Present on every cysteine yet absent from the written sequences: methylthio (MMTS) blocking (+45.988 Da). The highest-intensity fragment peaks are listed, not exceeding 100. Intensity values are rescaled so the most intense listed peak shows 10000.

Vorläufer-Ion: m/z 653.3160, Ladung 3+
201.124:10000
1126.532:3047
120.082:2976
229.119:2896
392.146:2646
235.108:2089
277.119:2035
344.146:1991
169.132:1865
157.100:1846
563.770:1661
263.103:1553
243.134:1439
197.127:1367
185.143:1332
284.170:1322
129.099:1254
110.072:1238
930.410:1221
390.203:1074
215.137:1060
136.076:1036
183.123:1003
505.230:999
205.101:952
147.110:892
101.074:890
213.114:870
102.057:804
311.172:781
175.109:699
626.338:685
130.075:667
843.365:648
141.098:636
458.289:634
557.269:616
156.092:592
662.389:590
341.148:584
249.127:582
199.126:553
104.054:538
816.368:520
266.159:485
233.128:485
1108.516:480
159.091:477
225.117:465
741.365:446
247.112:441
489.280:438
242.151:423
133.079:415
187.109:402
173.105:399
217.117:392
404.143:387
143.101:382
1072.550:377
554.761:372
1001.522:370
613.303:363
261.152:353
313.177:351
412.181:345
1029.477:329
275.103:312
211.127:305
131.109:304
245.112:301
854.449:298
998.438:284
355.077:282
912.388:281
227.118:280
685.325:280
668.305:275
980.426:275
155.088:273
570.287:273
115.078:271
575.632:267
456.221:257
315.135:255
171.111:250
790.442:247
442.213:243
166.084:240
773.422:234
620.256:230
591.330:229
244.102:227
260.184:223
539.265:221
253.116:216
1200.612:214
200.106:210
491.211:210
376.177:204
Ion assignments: 147.110 = y1+; 284.170 = y2+; 200.106 = y3++; 456.221 = y4+; 557.269 = y5+; 685.325 = y6+; 816.368 = y7+; 930.410 = y8+; 1029.477 = y9+; 1126.532 = y10+; 563.770 = y10++; 613.303 = y11++; 229.119 = b2+; 344.146 = b3+; 491.211 = b4+; 620.256 = b5+; 266.159 = y2-H2O+; 539.265 = y5-H2O+; 668.305 = y6-NH3+; 912.388 = y8-H2O+; 1108.516 = y10-H2O+; 554.761 = y10-H2O++; 201.124 = a2+; 169.132 = int. VP-CO; 197.127 = int. VP; 215.137 = int. EL-CO; 235.108 = int. DF-CO; 243.134 = int. EL; 263.103 = int. DF; 277.119 = int. FE; 311.172 = int. PVN; 390.203 = int. FEL; 392.146 = int. DFE; 442.213 = int. PVNM; 505.230 = int. LDFE; 102.057 = imm. E; 104.054 = imm. M; 110.072 = imm. H; 120.082 = imm. F
Sequences that fit:
  DLDFELVPVNMQTGDHK: 0.99
PTMs: none; Formula: C85H132N22O29S; Theoretical neutral mass: 1956.9251 Da; Precursor mass error: +0.5 ppm; Share of listed intensity explained: 63%; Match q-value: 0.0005; Protein: glutathione transferase (KY290_027021, A0ABQ7UFF8); Protein positions: 25-41; Species: Solanum tuberosum; Neutral mass: 1956.926 Da

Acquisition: Derived from Solanum tuberosum. The sample: material: tuber tissue. Protease: trypsin. The peptides were measured on Q Exactive.